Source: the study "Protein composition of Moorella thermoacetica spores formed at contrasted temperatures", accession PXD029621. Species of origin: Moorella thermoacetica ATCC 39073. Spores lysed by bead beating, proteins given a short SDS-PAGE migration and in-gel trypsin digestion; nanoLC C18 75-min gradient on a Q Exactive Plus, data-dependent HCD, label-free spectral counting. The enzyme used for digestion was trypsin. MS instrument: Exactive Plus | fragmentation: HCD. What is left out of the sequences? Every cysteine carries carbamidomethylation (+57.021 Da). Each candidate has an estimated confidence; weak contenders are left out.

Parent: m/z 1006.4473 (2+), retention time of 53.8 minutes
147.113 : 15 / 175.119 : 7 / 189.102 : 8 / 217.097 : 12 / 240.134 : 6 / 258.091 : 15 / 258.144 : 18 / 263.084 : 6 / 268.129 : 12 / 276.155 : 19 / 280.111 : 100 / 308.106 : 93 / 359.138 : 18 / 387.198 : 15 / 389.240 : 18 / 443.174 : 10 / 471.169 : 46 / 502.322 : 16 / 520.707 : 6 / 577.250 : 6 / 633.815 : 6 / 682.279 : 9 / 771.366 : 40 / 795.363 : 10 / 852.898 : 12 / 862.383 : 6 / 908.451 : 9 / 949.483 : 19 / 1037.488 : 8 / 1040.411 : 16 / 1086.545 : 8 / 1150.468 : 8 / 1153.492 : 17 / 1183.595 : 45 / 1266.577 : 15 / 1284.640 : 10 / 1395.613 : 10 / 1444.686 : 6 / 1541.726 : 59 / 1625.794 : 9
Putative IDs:
1. CFYPCTPHGCMVLLEK 99%
Formula: C88H134N22O24S4
Calculated mass: 2010.8824 Da
Precursor mass error: -1.2 ppm
Share of listed intensity explained: 76%
Backbone bonds with an ion: 11 of 15
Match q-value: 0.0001
Protein's organism: Moorella thermoacetica
Measured neutral mass: 2010.880 Da
Order not shown by the fragments: C1-F2, G9-V12
Assigned peaks: a2 280.111 | b2 308.106 | y13 1541.726 | b3 471.169 | y10 1183.595 | y13++ 771.366 | y8 949.483 | y2 276.155 | y3 389.240 | y2-H2O 258.144 | int PCT 359.138 | y4 502.322 | y1 147.113 | int PC 258.091 | y14++ 852.898 | y11 1284.640 | a3 443.174 | int PHGCMV 682.279 | y9 1086.545 | y12 1444.686 | y11-H2O++ 633.815